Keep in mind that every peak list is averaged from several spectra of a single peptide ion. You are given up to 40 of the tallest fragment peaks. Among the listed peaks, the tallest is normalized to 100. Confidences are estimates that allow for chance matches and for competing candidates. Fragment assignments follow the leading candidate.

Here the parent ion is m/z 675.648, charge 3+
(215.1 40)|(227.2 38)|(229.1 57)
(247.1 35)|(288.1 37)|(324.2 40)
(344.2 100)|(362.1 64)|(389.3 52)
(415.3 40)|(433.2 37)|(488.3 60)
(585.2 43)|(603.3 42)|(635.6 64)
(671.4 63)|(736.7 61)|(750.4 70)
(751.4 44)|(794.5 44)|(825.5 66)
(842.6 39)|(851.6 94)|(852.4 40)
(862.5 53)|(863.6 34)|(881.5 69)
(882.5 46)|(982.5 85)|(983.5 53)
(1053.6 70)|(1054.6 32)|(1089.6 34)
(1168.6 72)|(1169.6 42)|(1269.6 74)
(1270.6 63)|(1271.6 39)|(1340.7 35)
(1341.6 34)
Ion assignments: b3 324.2 | y3 389.3 | y4 488.3 | y10^2 585.2 | y5 603.3 | y11^2 635.6 | y13^2 736.7 | y6 750.4 | y6+i 751.4 | y15^2 851.6 | y7 881.5 | y7+i 882.5 | y8 982.5 | y8+i 983.5 | y9 1053.6 | y9+i 1054.6 | y10 1168.6 | y10+i 1169.6 | y11 1269.6 | y11+i 1270.6 | y12 1340.7 | y12+i 1341.6
Peptide call: Q[-17.0265]VIDDMATDATMFDVNKK (prob. 99%)
Elemental formula: C86H137N21O31S2 | Calculated monoisotopic mass: 2023.9231 Da | Intensity explained: 59% | Bonds covered: 12 of 17 | Protein's organism: Escherichia coli | Order not shown by the fragments: Q1-I3, N16-K18

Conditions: Origin (species): Escherichia coli. The fragments were produced by HCD. Fragment m/z values are accurate only to about 0.5.